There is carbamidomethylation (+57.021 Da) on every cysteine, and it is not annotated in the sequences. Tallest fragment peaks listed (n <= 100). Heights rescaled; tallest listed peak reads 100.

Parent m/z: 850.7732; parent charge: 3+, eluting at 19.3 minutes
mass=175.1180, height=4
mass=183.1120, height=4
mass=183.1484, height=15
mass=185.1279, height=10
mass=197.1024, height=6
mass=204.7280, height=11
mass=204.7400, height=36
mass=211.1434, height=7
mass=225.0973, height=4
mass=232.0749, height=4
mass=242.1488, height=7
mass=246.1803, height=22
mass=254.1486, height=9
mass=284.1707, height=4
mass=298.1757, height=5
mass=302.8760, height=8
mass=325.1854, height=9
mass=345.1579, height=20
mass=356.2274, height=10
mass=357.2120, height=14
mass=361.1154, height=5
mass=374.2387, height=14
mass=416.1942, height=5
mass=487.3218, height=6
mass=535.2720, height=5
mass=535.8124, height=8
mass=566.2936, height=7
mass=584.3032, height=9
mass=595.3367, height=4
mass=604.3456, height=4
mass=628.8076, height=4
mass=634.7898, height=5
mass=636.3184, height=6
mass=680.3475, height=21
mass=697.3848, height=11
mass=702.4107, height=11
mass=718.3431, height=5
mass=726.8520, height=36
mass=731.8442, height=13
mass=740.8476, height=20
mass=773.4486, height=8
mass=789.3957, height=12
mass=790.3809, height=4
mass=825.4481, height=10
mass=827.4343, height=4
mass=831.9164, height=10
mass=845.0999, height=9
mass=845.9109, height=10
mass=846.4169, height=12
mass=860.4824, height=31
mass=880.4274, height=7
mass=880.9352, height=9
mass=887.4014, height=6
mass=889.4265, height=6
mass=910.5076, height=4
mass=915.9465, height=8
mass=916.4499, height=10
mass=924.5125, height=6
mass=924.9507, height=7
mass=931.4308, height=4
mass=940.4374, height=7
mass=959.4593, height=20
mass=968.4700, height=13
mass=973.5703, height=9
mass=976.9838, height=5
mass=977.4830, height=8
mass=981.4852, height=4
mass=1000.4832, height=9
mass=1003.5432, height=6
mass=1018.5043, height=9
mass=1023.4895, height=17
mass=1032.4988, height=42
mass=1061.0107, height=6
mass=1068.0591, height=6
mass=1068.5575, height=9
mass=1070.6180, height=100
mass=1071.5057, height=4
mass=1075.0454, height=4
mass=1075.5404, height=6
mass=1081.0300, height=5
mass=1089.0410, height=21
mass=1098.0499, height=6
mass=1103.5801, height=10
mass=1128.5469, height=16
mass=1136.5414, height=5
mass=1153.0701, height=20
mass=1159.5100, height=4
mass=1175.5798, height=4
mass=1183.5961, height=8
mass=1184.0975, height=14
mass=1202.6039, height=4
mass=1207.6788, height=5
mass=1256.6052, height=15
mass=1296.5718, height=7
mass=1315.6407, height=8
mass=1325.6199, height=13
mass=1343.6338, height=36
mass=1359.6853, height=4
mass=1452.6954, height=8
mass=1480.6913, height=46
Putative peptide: ALCAEADRLQQSHPLSASQIQVK
Assignment confidence: high, 99%
Also possible: none found
Chemical formula: C107H180N34O36S
Calculated mass: 2549.3020 Da
Matched intensity: 73%
Backbone bonds with an ion: 20 of 22
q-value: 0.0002
Species: Mus musculus
Stretches of unproven order: A1-L2, A6-D7
Ion assignments: y2 at 246.1803, y3 at 374.2387, y4 at 487.3218, y6 at 702.4107, y7 at 773.4486, y8 at 860.4824, y9 at 973.5703, y10 at 1070.6180, y10^2 at 535.8124, y11 at 1207.6788, y11^2 at 604.3456, y16^2 at 910.5076, y18^2 at 1003.5432, y19^2 at 1068.0591, y20^2 at 1103.5801, y21^2 at 1183.5961, y21^3 at 789.3957, b2 at 185.1279, b3 at 345.1579, b4 at 416.1942, b8 at 887.4014, b9 at 1000.4832, b10 at 1128.5469, b11 at 1256.6052, b11^2 at 628.8076, b12 at 1343.6338, b13 at 1480.6913, b13^2 at 740.8476, b15^2 at 845.9109, b16^2 at 889.4265, b17^2 at 924.9507, b18^2 at 968.4700, b19^2 at 1032.4988, b20^2 at 1089.0410, b21^2 at 1153.0701, b22^2 at 1202.6039, y3-H2O at 356.2274, y3-NH3 at 357.2120, y11-H2O^2 at 595.3367, b12-H2O at 1325.6199, b13-H2O^2 at 731.8442, b16-H2O^2 at 880.4274, b17-H2O^2 at 915.9465, b18-H2O^2 at 959.4593, b19-H2O^2 at 1023.4895, a12 at 1315.6407, a13 at 1452.6954, p-NH3^3 at 845.0999, internal-PL-CO at 183.1484, internal-SH-CO at 197.1024, internal-PL at 211.1434, internal-SH at 225.0973, internal-CA at 232.0749, internal-LQ at 242.1488, internal-PLS at 298.1757, internal-CAE at 361.1154, internal-PLSASQ at 584.3032, b15^2 isotope at 846.4169, b16-H2O^2 isotope at 880.9352, b17-H2O^2 isotope at 916.4499, y19^2 isotope at 1068.5575, y21^2 isotope at 1184.0975

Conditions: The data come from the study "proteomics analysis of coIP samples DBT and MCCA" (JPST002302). The sample was obtained from Mus musculus. Conditions of this sample: genotype: wild type; treatment: anti-MCCA antibody pull-down. Digested with trypsin. Which instrument and fragmentation? Q Exactive and HCD.